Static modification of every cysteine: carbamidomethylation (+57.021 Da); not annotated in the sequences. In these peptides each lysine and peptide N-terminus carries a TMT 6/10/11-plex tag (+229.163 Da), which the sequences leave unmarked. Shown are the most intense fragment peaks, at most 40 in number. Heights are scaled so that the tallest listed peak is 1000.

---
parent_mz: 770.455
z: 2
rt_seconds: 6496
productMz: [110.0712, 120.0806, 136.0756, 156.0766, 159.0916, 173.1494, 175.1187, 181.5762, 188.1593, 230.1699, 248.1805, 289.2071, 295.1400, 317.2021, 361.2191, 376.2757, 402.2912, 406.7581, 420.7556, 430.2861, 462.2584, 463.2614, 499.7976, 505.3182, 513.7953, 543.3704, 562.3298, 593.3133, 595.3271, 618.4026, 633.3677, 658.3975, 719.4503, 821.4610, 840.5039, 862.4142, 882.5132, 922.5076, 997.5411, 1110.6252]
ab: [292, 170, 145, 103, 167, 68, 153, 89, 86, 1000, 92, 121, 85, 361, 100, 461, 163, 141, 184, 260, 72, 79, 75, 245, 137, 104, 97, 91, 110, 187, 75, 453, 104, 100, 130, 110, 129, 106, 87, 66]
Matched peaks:
imm. Y 136.0756
whole tag 230.1699
a1 289.2071
b1 317.2021
y1 376.2757
a2 402.2912
b2 430.2861
y2 505.3182
b3 543.3704
y3 618.4026
b4 658.3975
y4 719.4503
b5 821.4610
y5 882.5132
b6 922.5076
y6 997.5411
y7 1110.6252
Candidate: SIIDYTLEK
Match probability: 0.99
PTMs: only the fixed ones
Elemental formula: C65[13C]8H120N12[15N]2O21
Monoisotopic mass: 1538.8962 Da
Bonds covered: 8 of 8
From protein: Zinc finger E-box-binding homeobox 2 (Zeb2, Q9R0G7)
Position in protein: 524-532
Protein's organism: Mus musculus
Stretches of unproven order: none

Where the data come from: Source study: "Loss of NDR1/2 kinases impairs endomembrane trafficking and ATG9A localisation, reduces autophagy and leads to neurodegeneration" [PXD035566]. The sample was obtained from Mus musculus. Conditions of this sample: strain: C57BL/6J background; material: hippocampus; time: postnatal day 20; extract: total proteome (phospho-enrichment flow-through), high-pH reversed-phase fraction; tmt mix: 5 control and 5 Ndr1/2 double knockout hippocampi; fraction: high-pH fraction 4. Peptides were generated by digestion with trypsin. Peptides were fragmented with HCD and the spectra were recorded on Orbitrap Eclipse.